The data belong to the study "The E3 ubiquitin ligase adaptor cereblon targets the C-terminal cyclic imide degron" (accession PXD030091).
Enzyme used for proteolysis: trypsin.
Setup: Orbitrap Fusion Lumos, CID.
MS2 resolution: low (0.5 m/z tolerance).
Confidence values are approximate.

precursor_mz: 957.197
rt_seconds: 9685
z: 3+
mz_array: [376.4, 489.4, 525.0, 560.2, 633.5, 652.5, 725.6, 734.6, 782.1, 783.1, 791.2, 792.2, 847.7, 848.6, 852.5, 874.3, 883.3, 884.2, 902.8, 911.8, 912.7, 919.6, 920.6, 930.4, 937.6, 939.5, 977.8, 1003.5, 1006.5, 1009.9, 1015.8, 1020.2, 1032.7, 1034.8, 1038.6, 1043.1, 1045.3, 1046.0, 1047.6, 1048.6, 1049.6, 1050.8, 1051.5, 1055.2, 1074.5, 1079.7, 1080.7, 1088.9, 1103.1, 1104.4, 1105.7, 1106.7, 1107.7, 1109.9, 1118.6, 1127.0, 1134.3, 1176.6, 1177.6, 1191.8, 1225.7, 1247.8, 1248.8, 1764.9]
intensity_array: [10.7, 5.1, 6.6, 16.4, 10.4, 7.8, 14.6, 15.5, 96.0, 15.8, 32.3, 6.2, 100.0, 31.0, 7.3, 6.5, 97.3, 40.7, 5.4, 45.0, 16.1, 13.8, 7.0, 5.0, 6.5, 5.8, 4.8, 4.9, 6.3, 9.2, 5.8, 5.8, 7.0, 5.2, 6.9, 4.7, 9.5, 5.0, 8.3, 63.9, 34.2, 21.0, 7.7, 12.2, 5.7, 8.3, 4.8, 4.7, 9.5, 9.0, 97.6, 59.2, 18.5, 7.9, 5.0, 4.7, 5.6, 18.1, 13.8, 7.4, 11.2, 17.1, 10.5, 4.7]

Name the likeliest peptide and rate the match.
(tmt)-AGTTPYVQAFDSLLAGPVAEYLK(tmt), 99%

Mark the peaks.
376.4 is y1, 489.4 is y2, 525.0 is y7(2+), 560.2 is b4 or b9(2+), 633.5 is b10(2+), 652.5 is y3, 725.6 is b12-H2O(2+), 734.6 is b12(2+), 782.1 is b13-H2O(2+), 791.2 is b13(2+), 847.7 is b14(2+), 852.5 is y5, 883.3 is b15(2+), 911.8 is b16(2+), 919.6 is b7, 920.6 is b7 isotope, 1009.9 is b18(2+), 1045.3 is b19(2+), 1047.6 is b8, 1048.6 is y7, 1049.6 is y7 isotope, 1105.7 is y8, 1106.7 is y8 isotope, 1109.9 is b20(2+), 1118.6 is b9, 1176.6 is y9, 1177.6 is y9 isotope, 1247.8 is b22(2+) or y21-H2O(2+), 1764.9 is b15

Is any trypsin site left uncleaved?
No, none.

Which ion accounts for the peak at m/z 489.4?
Assignment for m/z 489.4: y2, i.e. the last 2 residues (LK), charge 1+.

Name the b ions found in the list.
b7, b8, b9, b10, b12, b13, b14, b15, b16, b18, b19 and b20.